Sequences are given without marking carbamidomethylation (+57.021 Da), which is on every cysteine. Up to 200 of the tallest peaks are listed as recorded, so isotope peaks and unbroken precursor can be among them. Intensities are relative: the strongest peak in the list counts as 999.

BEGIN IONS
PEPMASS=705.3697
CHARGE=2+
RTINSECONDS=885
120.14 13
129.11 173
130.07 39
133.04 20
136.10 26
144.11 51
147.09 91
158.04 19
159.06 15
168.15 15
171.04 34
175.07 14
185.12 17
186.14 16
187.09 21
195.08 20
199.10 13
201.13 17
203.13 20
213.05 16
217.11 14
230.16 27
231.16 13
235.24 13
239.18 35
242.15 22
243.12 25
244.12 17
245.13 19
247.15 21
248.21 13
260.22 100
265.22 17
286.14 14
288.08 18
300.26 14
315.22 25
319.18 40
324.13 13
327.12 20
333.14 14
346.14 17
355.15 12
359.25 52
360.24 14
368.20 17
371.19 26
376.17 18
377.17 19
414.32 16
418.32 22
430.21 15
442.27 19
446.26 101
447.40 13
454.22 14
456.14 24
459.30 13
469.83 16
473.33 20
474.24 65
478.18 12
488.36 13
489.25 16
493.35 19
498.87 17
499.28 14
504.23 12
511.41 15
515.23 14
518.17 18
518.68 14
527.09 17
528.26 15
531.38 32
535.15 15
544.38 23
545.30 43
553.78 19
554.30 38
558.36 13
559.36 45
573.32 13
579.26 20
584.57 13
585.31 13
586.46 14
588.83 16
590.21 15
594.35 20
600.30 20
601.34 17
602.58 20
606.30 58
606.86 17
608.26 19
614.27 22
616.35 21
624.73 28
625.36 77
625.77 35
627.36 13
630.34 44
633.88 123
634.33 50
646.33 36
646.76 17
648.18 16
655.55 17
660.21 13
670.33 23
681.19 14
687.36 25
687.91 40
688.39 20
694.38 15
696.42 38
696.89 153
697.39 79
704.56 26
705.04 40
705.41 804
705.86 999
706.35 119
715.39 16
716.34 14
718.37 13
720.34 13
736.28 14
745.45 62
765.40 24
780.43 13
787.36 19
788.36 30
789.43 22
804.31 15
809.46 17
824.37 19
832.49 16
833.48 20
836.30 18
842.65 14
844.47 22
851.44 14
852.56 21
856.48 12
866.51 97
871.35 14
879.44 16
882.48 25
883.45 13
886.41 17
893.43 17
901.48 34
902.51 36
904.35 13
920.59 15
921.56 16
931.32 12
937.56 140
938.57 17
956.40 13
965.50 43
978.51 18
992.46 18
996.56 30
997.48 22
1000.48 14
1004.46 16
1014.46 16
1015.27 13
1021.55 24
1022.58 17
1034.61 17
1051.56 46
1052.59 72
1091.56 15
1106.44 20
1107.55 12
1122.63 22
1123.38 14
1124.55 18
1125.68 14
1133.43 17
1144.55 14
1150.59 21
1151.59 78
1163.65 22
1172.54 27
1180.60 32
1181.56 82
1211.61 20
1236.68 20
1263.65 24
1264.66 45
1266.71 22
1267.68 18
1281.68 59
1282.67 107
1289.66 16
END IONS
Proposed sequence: KTENAGYSIGEIK (confidence 99%)
Modifications: none; Theoretical neutral mass: 1408.7198 Da; Error: +3.6 ppm; Explained intensity: 19%; Protein's organism: Nitrosopumilus maritimus; Neutral mass: 1408.725 Da; Residues the ladder does not order: none
Annotation:
y1-H2O 129.11
imm(Y) 136.10
y1 147.09
b2 230.16
y2 260.22
b3 359.25
b3 13C 360.24
y4 446.26
y4 13C 447.40
b4-NH3 456.14
b4 473.33
b5 544.38
y5 559.36
a6 573.32
y6 646.33
precursor-H2O^2 696.42
y7 809.46
b8 851.44
y8 866.51
y9 937.56
y9 13C 938.57
b10-NH3 1004.46
b10 1021.55
b10 13C 1022.58
y10 1051.56
b11 1150.59
y11 1180.60
b12 1263.65
y12-NH3 1264.66
y12 1281.68

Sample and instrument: The sample material stems from Nitrosopumilus maritimus SCM1. Experimental condition: strain: SCM1; material: whole cells; medium: trace metal clean medium with 1 mM ammonia. Protease for the digest: trypsin. For these measurements the instrument was Orbitrap Fusion. Low-resolution MS/MS; allow 0.5 m/z on fragment masses.